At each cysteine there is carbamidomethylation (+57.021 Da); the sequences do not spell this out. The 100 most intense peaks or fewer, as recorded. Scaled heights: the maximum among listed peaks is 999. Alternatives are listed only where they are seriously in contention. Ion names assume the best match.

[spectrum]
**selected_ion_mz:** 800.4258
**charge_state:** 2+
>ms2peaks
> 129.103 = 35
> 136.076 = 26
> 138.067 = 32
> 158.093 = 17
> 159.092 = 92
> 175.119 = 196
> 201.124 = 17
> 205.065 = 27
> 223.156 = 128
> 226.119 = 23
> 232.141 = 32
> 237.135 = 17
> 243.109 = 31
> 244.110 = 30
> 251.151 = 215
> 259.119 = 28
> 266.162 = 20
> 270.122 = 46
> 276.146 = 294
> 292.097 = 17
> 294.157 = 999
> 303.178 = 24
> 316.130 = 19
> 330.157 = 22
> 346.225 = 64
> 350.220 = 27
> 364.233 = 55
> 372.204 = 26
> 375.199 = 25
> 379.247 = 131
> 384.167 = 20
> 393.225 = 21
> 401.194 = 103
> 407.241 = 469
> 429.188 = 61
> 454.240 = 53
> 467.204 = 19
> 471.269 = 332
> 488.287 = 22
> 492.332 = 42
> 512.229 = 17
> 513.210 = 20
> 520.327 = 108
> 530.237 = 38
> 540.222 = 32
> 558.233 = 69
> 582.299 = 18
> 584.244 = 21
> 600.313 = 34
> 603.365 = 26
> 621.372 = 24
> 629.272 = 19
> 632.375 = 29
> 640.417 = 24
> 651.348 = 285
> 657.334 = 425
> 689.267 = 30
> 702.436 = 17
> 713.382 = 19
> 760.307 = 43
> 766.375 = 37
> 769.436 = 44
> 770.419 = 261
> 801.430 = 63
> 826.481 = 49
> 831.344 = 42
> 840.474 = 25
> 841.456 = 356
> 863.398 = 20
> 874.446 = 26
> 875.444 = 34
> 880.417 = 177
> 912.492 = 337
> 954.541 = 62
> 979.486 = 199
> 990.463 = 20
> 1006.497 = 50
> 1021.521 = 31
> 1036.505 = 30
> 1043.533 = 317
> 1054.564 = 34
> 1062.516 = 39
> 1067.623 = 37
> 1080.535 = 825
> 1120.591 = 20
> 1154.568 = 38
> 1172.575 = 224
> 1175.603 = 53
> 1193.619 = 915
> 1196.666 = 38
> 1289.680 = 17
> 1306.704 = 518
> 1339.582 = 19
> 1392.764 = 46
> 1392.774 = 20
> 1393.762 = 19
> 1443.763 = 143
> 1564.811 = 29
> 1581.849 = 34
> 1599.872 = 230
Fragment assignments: 294.157 (b3), 1193.619 (y10), 1080.535 (y9), 1306.704 (y11), 407.241 (b4), 276.146 (b3-H2O), 651.348 (y5), 251.151 (int. HL), 979.486 (y8), 175.119 (y1), 880.417 (y7), 1443.763 (y12), 379.247 (a4), 223.156 (int. HL-CO), 520.327 (b5), 364.233 (int. HLI), 1175.603 (y10-H2O), 492.332 (a5), 1062.516 (y9-H2O), 766.375 (y6), 129.103 (a2), 350.220 (int. VHL), 136.076 (immonium Y), 603.365 (b6-H2O), 375.199 (y3), 621.372 (b6), 488.287 (y4), 266.162 (a3), 863.398 (y7-NH3), 1289.680 (y11-NH3), 158.093 (y1-NH3), 702.436 (b7-H2O), 201.124 (int. TV), 237.135 (int. VH)
Putative peptide: GVHLITVNDYLAER
Probability: 0.99
PTMs: none
Elemental formula: C71H114N20O22
Calculated monoisotopic mass: 1598.8417 Da
Explained intensity: 58%
Bond coverage: 11 of 13
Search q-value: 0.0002
From protein: Protein translocase subunit SecA (secA, A0ABY3Z7G9)
Residues: 123-136
Observed mass: 1598.837 Da

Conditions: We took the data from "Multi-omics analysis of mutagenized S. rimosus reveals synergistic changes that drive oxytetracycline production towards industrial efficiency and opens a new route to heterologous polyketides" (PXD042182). Taxonomy: Streptomyces rimosus subsp. rimosus. Sample details: material: cells. The enzyme used for digestion was trypsin. Tandem mass spectra were obtained on Q Exactive HF. Fragment m/z values are singly charged equivalents where a charge could be assigned, and as recorded otherwise.